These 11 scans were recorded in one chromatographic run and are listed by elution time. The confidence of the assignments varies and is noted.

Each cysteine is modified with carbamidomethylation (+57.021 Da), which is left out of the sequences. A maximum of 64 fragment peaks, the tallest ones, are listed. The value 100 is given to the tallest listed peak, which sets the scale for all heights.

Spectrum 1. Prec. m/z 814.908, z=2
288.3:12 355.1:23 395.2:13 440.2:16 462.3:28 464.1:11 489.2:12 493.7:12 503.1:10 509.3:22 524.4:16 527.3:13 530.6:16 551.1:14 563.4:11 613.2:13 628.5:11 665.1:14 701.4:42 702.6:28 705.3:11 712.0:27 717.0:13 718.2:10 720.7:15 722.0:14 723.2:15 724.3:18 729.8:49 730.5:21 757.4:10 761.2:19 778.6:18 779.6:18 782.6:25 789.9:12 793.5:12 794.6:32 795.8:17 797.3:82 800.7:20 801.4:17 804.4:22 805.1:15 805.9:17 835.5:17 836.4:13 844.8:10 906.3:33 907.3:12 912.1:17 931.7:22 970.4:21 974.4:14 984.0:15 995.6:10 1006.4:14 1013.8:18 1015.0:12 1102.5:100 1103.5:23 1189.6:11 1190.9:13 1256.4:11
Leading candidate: GLGPDSPVASNATE[Methyl]SGR
Certainty: 80%
Other possibilities: GLGPDSPVASNATESGR[Methyl] 5%; something else 15%
The site of the modification is ambiguous.
Observed mass: 1627.801 Da
Fragment assignments (top candidate):
| m/z | ion |
|---|---|
| 462.3 | y4 |
| 563.4 | y5 |
| 835.5 | y8 |
| 906.3 | y9 |
| 1102.5 | y11 |
| 1189.6 | y12 |
| 701.4 | y14^2 |
| 729.8 | y15^2 |
| 440.2 | b5 |
| 527.3 | b6 |
| 723.2 | b8 |
| 794.6 | b9 |
| 995.6 | b11 |
| 509.3 | b6-H2O |
| 805.9 | prec-H2O^2 |
| 907.3 | y9 isotope |
| 1103.5 | y11 isotope |

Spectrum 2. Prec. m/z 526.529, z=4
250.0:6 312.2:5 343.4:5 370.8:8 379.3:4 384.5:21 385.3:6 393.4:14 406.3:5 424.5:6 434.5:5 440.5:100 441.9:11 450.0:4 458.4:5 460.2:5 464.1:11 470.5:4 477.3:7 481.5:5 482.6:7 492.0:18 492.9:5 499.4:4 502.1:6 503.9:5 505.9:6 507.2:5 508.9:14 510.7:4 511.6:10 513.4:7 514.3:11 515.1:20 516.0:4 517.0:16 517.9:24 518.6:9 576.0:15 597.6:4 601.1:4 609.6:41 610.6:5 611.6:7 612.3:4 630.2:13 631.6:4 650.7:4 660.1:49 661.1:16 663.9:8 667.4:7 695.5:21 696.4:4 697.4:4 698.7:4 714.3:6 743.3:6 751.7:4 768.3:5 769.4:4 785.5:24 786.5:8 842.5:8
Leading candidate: NYSHVLAPASTN[Deamidated]GKNYLPR
Certainty: 80%
Other possibilities: NYSHVLAPASTNGKN[Deamidated]YLPR 15%
The site of the modification is ambiguous.
Observed mass: 2102.087 Da
Fragment assignments (top candidate):
| m/z | ion |
|---|---|
| 576.0 | y10^2 |
| 660.1 | y12^2 |
| 440.5 | y12^3 |
| 695.5 | y13^2 |
| 464.1 | y13^3 |
| 609.6 | y17^3 |
| 663.9 | y18^3 |
| 714.3 | b6 |
| 785.5 | b7 |
| 393.4 | b7^2 |
| 441.9 | b8^2 |
| 477.3 | b9^2 |
| 786.5 | b7 isotope |

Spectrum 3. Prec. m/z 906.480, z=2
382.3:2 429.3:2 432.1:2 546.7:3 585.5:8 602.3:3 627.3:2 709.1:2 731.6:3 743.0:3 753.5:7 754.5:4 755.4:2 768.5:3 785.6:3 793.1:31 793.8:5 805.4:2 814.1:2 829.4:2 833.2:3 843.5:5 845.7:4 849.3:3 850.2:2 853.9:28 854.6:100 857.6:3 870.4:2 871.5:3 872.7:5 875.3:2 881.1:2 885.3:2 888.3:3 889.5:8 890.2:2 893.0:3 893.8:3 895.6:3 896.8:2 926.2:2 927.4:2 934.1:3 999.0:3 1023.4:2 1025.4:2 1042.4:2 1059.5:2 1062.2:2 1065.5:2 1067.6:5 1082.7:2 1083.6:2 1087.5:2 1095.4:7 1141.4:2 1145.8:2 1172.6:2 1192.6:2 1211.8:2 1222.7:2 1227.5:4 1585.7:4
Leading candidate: VQPYLQNN[Deamidated]TPAPAIER
Certainty: 70%
Other possibilities: VQPYLQN[Deamidated]NTPAPAIER 5%; something else 25%
The site of the modification is ambiguous.
Observed mass: 1810.945 Da
Fragment assignments (top candidate):
| m/z | ion |
|---|---|
| 585.5 | y5 |
| 753.5 | y7 |
| 854.6 | y8 |
| 1083.6 | y10 |
| 793.1 | y14^2 |
| 843.5 | b7 |
| 1227.5 | b11 |

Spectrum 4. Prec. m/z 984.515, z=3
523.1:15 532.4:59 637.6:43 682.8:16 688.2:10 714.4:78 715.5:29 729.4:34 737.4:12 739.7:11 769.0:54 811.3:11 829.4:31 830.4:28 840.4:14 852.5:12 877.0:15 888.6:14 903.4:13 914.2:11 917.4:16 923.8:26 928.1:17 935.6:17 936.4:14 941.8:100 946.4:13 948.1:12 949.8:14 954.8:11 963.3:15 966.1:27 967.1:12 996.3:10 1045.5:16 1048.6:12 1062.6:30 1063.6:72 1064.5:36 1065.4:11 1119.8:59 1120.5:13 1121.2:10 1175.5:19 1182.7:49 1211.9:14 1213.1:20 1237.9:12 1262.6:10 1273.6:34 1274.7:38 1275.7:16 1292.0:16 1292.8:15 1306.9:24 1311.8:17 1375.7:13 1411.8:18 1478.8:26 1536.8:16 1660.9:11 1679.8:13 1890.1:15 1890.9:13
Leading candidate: ALNACGYKIASITDVTPIPHN[Deamidated]GCRPPK
Certainty: 95%
Other possibilities: none in contention
Chemical formula: C128H207N37O39S2; Calculated mass: 2950.4793 Da; Matched intensity: 38%; Observed mass: 2950.523 Da
Fragment assignments:
| m/z | ion |
|---|---|
| 714.4 | y6 |
| 829.4 | y7 |
| 1063.6 | y9 |
| 1273.6 | y11 |
| 637.6 | y11^2 |
| 688.2 | y12^2 |
| 737.4 | y13^2 |
| 1890.1 | y17 |
| 1211.9 | y22^2 |
| 1292.0 | y23^2 |
| 1262.6 | b12 |
| 682.8 | b13^2 |
| 1478.8 | b14 |
| 840.4 | b16^2 |
| 888.6 | b17^2 |
| 1119.8 | b21^2 |
| 1660.9 | b16-H2O |
| 1045.5 | y9-H2O or b10-NH3 |
| 715.5 | y6 isotope |
| 1064.5 | y9 isotope |
| 1890.9 | y17 isotope |

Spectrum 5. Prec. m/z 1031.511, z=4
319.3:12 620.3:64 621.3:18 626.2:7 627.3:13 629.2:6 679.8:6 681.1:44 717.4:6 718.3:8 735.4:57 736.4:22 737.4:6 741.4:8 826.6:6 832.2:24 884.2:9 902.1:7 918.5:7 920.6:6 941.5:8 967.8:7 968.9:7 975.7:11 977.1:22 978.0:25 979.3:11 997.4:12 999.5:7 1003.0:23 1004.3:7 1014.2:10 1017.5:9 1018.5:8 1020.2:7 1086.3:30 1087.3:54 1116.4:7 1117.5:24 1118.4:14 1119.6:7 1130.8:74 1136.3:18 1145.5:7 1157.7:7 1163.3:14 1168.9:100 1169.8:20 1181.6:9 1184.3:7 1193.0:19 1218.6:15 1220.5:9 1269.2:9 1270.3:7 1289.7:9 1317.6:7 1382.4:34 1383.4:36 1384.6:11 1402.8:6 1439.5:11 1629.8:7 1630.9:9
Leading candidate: ANAVRDVLVNEYGVEGNRVDSVGYGESRPVADN[Deamidated]ATESGR
Certainty: 85%
Other possibilities: something else 15%
Chemical formula: C171H272N54O65; Calculated mass: 4121.9639 Da; Matched intensity: 52%; Observed mass: 4122.015 Da
Fragment assignments:
| m/z | ion |
|---|---|
| 319.3 | y3 |
| 620.3 | y6 |
| 735.4 | y7 |
| 1117.5 | y11 |
| 681.1 | y13^2 |
| 884.2 | y17^2 |
| 977.1 | y19^2 |
| 627.3 | b6 |
| 1181.6 | b11 |
| 1629.8 | b15 |
| 979.3 | b18^2 |
| 1086.3 | b20^2 |
| 1317.6 | b25^2 |
| 1382.4 | b26^2 |
| 1003.0 | b28^3 |
| 1168.9 | b33^3 |
| 1269.2 | b36^3 |
| 967.8 | y19-H2O^2 |
| 920.6 | b9-H2O |
| 832.2 | y24^3 or y8-H2O |
| 621.3 | y6 isotope |
| 736.4 | y7 isotope |
| 1118.4 | y11 isotope |

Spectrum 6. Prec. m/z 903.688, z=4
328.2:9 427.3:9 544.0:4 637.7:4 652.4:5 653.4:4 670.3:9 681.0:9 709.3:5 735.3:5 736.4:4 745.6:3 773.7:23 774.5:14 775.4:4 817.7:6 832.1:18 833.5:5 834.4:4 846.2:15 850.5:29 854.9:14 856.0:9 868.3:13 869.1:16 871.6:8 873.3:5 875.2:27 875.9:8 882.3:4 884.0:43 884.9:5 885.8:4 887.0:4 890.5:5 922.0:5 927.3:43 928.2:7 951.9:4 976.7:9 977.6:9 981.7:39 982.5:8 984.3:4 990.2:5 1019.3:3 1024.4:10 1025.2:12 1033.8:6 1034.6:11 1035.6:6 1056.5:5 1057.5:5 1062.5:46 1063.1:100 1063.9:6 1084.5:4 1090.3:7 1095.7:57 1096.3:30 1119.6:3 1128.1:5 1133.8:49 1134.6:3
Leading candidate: DVLVNEYGVEGNRVDSVGYGESRPVADN[Deamidated]ATESGR
Certainty: 90%
Other possibilities: none in contention
Chemical formula: C150H235N45O59; Calculated mass: 3610.6772 Da; Matched intensity: 42%; Observed mass: 3610.723 Da
Fragment assignments:
| m/z | ion |
|---|---|
| 735.3 | y7 |
| 850.5 | y8 |
| 681.0 | y13^2 |
| 884.0 | y17^2 |
| 1034.6 | y20^2 |
| 927.3 | y27^3 |
| 981.7 | y28^3 |
| 1095.7 | y31^3 |
| 328.2 | b3 |
| 427.3 | b4 |
| 670.3 | b6 |
| 833.5 | b7 |
| 890.5 | b8 |
| 951.9 | b18^2 |
| 652.4 | b6-H2O |
| 875.2 | y25^3 or y17-H2O^2 |
| 1062.5 | b20^2 or y30^3 |

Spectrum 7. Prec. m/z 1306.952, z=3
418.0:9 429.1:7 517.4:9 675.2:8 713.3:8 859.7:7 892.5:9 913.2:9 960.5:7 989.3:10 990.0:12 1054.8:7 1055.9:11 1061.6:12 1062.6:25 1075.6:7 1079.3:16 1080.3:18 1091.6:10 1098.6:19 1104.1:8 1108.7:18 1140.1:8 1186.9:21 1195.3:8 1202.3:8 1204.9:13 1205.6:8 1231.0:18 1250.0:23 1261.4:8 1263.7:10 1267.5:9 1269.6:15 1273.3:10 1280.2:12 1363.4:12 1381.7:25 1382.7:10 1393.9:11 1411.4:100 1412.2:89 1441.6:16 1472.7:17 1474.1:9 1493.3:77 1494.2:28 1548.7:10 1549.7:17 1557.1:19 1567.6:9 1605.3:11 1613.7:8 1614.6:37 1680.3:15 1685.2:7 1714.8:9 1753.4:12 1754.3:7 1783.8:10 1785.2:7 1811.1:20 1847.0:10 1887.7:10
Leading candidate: NLADFMNQYPQ[Deamidated]TSTTVEGHTDSVGTDAYNQKLSER
Certainty: 30%
Other possibilities: NLADFMN[Deamidated]QYPQTSTTVEGHTDSVGTDAYNQKLSER 5%; something else 65%
The site of the modification is ambiguous.
Observed mass: 3917.834 Da
Fragment assignments (top candidate):
| m/z | ion |
|---|---|
| 1108.7 | y9 |
| 1381.7 | y12 |
| 1567.6 | y14 |
| 1783.8 | y16 |
| 892.5 | y16^2 |
| 989.3 | y18^2 |
| 1204.9 | y22^2 |
| 1363.4 | y25^2 |
| 1411.4 | y26^2 |
| 1493.3 | y27^2 |
| 1557.1 | y28^2 |
| 1614.6 | y29^2 |
| 1753.4 | y31^2 |
| 1811.1 | y32^2 |
| 1269.6 | b23^2 |
| 1441.6 | b27^2 |
| 1091.6 | y9-NH3 |
| 1605.3 | y29-H2O^2 |
| 675.2 | b6-NH3 |
| 1382.7 | y12 isotope |

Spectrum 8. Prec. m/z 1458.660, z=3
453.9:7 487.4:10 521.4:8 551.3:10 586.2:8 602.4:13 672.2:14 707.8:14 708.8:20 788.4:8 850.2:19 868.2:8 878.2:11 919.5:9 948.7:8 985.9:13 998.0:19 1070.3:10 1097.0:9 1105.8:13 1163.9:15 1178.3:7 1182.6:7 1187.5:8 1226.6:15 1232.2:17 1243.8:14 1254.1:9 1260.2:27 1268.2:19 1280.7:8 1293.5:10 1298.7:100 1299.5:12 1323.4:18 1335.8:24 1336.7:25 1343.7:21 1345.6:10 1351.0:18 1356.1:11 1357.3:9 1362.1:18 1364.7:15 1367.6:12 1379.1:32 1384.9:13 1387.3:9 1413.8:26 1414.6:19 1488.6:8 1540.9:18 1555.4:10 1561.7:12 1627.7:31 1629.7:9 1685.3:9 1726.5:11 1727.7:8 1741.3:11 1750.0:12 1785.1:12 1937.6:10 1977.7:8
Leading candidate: CASEYTYEDGTQLVCPECAHEWSADGTAEAPVEGDKVIK as its M+1 isotope
Certainty: 90%
Other possibilities: none in contention
Chemical formula: C185H278N48O69S3; Calculated mass: 4371.8882 Da; Matched intensity: 31%; Observed mass: 4372.958 Da (M+1 peak)
Fragment assignments:
| m/z | ion |
|---|---|
| 487.4 | y4 |
| 602.4 | y5 |
| 788.4 | y7 |
| 1413.8 | y14 |
| 1070.3 | y20^2 |
| 1105.8 | y21^2 |
| 1298.7 | y24^2 |
| 1379.1 | y25^2 |
| 919.5 | y25^3 |
| 1627.7 | y30^2 |
| 1685.3 | y31^2 |
| 1750.0 | y32^2 |
| 1414.6 | y14 isotope |

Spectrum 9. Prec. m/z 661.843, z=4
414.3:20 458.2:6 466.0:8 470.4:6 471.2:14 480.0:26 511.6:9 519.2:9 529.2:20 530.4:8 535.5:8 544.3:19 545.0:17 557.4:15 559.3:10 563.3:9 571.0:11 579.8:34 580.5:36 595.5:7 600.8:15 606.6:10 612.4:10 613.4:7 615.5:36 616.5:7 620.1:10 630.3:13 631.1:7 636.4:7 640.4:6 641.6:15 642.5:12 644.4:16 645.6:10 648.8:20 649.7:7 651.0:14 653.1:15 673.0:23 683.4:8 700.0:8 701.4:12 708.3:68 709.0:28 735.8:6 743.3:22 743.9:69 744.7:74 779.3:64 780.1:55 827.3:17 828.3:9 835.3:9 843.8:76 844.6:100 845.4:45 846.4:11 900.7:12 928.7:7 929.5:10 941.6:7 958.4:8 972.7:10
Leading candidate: QASEITASGIEAAANAAGQAAAQ[Deamidated]AASGKK
Certainty: 35%
Other possibilities: QASEITASGIEAAANAAGQ[Deamidated]AAAQAASGKK 30%; QASEITASGIEAAAN[Deamidated]AAGQAAAQAASGKK 10%; something else 25%
The site of the modification is ambiguous.
Observed mass: 2643.343 Da
Fragment assignments (top candidate):
| m/z | ion |
|---|---|
| 580.5 | y13^2 |
| 673.0 | y15^2 |
| 843.8 | y19^2 |
| 900.7 | y20^2 |
| 972.7 | y22^2 |
| 529.2 | b5 |
| 630.3 | b6 |
| 701.4 | b7 |
| 958.4 | b10 |
| 651.0 | b14^2 |
| 612.4 | b6-H2O |
| 683.4 | b7-H2O |
| 827.3 | b9-H2O |
| 941.6 | b10-NH3 |
| 544.3 | y6-NH3 or b11^2 |
| 615.5 | y14^2 or b13^2 |
| 708.3 | y16^2 or b15^2 |
| 743.3 | b16^2 or y8-H2O |
| 779.3 | y18^2 or b17^2 |
| 530.4 | b5 isotope |
| 828.3 | b9-H2O isotope |

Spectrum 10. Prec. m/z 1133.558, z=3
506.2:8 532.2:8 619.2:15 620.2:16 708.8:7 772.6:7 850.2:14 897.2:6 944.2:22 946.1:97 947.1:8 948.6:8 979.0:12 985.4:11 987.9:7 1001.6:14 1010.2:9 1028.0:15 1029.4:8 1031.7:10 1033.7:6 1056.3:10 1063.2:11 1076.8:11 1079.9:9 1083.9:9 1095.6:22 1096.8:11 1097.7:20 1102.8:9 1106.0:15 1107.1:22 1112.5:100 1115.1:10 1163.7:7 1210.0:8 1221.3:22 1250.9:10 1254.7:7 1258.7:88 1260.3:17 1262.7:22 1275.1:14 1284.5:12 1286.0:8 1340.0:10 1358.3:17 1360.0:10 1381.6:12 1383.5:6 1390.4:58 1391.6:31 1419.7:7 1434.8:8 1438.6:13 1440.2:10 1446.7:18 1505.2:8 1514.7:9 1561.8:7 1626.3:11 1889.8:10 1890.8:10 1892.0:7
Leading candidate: DKFDIPLKDDELETLPFYRPDENSPEM[Oxidation]K as its M+1 isotope
Certainty: 90%
Other possibilities: none in contention
Chemical formula: C151H229N35O52S; Calculated mass: 3396.6072 Da; Matched intensity: 20%; Observed mass: 3397.652 Da (M+1 peak)
Fragment assignments:
| m/z | ion |
|---|---|
| 850.2 | y7 |
| 1381.6 | y11 |
| 985.4 | y16^2 |
| 1106.0 | y18^2 |
| 1163.7 | y19^2 |
| 1221.3 | y20^2 |
| 1390.4 | y23^2 |
| 1446.7 | y24^2 |
| 506.2 | b4 |
| 619.2 | b5 |
| 1275.1 | b21^2 |
| 1626.3 | b27^2 |

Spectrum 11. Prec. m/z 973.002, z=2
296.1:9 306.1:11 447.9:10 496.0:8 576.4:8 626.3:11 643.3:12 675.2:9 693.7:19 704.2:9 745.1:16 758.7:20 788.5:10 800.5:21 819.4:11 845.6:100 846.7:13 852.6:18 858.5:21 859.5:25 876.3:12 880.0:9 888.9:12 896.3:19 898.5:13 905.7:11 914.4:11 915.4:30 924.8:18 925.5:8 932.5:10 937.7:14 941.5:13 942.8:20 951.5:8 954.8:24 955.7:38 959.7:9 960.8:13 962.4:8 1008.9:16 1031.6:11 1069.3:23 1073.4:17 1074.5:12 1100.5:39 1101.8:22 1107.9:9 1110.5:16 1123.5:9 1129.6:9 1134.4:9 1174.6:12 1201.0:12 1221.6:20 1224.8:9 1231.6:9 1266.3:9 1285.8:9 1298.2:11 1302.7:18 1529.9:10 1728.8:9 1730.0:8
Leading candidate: N[Deamidated]GQNLDKTIDGWADVVAK
Certainty: 85%
Other possibilities: something else 15%
Chemical formula: C84H133N23O30; Calculated mass: 1943.9589 Da; Matched intensity: 29%; Observed mass: 1943.989 Da
Fragment assignments:
| m/z | ion |
|---|---|
| 788.5 | y7 |
| 845.6 | y8 |
| 1073.4 | y10 |
| 1174.6 | y11 |
| 1302.7 | y12 |
| 915.4 | y17^2 |
| 643.3 | b6 |
| 1100.5 | b10 |
| 1529.9 | b14 |
| 626.3 | b6-NH3 |
| 846.7 | y8 isotope |
| 1074.5 | y10 isotope |

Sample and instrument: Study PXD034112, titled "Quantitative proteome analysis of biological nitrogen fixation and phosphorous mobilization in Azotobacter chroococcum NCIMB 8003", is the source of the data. Cells washed in phosphate buffer, sonicated, proteins precipitated with 2D Clean-Up kit, resuspended in urea buffer; label-free LC-MS/MS on Orbitrap Fusion. The sample: organism: Azotobacter chroococcum; strain: NCIMB 8003; material: cells. Digestion: trypsin. Acquired on Orbitrap Fusion with CID. Low-resolution MS/MS; allow 0.5 m/z on fragment masses.